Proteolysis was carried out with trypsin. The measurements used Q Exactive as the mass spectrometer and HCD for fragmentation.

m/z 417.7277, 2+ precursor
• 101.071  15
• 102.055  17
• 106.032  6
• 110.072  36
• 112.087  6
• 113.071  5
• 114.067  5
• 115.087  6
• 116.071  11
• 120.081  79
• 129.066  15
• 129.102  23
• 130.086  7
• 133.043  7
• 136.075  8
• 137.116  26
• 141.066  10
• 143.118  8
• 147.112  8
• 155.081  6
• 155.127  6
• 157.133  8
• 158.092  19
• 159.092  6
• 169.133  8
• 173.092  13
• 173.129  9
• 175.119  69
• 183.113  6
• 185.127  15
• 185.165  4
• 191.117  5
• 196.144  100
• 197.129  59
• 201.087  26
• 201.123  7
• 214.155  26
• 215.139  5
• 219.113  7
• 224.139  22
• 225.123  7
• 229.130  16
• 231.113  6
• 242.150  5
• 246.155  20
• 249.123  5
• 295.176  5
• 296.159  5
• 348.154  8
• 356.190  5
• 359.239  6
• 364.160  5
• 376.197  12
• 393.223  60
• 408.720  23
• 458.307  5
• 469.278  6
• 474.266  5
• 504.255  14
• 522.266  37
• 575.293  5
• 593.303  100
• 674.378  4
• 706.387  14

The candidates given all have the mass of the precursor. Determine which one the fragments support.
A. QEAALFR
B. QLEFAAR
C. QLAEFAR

Option C: QLAEFAR. b and y ions matched to peaks: 2 for A, 5 for B and 7 for C.

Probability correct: 99%
Explained peaks: 593.303 = y5; 120.081 = immonium F; 175.119 = y1; 393.223 = y3; 522.266 = y4; 214.155 = a2; 201.087 = int AE; 408.720 = precursor-H2O²⁺; 224.139 = b2-H2O; 246.155 = y2; 158.092 = y1-NH3; 102.055 = immonium E; 229.130 = y2-NH3; 185.127 = int LA; 101.071 = a1; 504.255 = y4-H2O; 706.387 = y6; 173.092 = int AE-CO; 376.197 = y3-NH3; 348.154 = int AEF; 157.133 = int LA-CO; 225.123 = b2-NH3; 219.113 = int FA; 112.087 = immonium R-NH3; 295.176 = b3-H2O; 191.117 = int FA-CO; 296.159 = b3-NH3; 242.150 = b2; 575.293 = y5-H2O